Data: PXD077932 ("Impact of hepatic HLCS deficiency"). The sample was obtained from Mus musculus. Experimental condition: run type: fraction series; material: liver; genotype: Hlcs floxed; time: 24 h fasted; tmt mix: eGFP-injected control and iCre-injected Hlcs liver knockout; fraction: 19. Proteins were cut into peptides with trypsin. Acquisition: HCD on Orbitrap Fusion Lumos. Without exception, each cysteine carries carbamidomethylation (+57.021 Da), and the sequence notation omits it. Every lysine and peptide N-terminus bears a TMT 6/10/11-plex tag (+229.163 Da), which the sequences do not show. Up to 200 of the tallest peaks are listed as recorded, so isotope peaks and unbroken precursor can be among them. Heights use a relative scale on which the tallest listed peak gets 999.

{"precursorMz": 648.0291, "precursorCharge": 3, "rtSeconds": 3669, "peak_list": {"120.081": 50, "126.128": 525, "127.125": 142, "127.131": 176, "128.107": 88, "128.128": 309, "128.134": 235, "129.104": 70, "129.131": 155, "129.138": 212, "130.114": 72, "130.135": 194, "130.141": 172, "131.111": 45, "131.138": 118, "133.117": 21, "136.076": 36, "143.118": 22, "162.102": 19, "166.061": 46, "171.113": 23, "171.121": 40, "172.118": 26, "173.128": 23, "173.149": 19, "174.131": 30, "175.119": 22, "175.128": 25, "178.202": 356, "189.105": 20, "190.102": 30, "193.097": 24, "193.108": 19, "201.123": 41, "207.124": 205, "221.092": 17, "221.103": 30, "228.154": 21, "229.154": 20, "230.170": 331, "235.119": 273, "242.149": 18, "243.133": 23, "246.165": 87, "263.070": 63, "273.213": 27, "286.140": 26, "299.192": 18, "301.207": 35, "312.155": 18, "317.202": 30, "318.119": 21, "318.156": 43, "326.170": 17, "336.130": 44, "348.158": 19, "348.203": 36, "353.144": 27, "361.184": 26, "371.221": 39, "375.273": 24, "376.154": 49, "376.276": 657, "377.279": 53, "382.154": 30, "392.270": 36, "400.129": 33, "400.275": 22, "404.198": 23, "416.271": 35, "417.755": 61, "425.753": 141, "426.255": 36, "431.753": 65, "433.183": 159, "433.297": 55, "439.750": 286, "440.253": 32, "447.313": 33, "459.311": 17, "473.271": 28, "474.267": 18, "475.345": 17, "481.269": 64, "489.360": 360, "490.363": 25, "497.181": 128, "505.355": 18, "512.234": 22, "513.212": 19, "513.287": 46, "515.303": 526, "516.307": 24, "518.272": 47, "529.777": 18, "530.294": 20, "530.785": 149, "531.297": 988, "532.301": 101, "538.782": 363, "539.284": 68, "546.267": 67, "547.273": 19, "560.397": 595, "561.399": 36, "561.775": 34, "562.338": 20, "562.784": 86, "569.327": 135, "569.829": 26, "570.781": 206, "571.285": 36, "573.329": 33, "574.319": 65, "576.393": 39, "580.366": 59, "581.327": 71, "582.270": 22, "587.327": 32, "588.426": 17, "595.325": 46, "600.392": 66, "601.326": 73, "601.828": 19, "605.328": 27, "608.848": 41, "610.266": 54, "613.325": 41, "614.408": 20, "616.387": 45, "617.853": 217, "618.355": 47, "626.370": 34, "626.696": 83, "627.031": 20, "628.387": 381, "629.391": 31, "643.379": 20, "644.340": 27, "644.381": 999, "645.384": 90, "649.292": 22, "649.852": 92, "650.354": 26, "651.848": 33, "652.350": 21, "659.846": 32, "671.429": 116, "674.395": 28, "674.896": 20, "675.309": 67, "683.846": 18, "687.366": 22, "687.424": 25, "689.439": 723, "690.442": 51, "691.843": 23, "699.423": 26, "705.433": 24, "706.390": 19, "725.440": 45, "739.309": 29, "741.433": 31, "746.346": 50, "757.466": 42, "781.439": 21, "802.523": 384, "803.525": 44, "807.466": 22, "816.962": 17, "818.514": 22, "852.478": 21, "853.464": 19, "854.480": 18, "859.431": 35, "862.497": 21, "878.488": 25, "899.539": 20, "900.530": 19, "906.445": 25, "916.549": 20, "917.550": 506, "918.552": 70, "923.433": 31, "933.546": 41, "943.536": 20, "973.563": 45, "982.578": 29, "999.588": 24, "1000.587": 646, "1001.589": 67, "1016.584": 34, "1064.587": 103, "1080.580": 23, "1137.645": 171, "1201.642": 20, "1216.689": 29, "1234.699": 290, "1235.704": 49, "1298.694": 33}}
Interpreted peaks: nothing assigned
Top candidate: no confident match